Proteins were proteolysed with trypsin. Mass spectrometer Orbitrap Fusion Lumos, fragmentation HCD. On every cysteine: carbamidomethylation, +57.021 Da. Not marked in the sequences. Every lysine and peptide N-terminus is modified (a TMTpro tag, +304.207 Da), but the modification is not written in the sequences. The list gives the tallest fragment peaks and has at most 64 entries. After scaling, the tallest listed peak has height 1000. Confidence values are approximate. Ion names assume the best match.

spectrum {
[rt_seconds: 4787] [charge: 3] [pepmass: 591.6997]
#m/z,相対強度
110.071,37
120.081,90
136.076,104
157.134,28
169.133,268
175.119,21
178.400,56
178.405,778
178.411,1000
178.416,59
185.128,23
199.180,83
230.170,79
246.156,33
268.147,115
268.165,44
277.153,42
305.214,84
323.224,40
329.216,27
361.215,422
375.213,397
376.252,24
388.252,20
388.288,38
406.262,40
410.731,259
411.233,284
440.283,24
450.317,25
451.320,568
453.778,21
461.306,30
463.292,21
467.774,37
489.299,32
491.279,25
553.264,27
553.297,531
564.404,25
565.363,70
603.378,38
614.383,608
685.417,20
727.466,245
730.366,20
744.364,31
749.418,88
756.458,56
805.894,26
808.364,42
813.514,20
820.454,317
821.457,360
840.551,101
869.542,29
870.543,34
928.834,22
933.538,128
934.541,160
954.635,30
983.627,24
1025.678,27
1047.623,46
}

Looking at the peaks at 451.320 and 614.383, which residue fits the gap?
The distance between the peaks is 163.063, which fits the residue mass of tyrosine (Y), 163.063.

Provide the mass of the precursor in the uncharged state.
The calculation (m/z − 1.00728) × 3 returns 1772.077 Da.

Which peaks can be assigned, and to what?
614.38 (y2), 451.32 (y1), 553.30 (b2), 820.45 (b5), 727.47 (y3), 933.54 (b6), 136.08 (imm(Y)), 840.55 (y4), 749.42 (b4), 305.21 (cleaved tag), 756.46 (b5-CH4SO), 268.17 (internal PVA), 406.26 (b1), 489.30 (b2-CH4SO), 869.54 (b6-CH4SO), 685.42 (b4-CH4SO)

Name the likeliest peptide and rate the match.
TM[+15.9949]PVAILLYK (very high, 99%)

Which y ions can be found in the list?
y1, y2, y3 and y4.

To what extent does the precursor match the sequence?
Using the theoretical m/z of 591.6995, one obtains an error of +0.3 ppm.

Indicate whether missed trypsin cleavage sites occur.
No.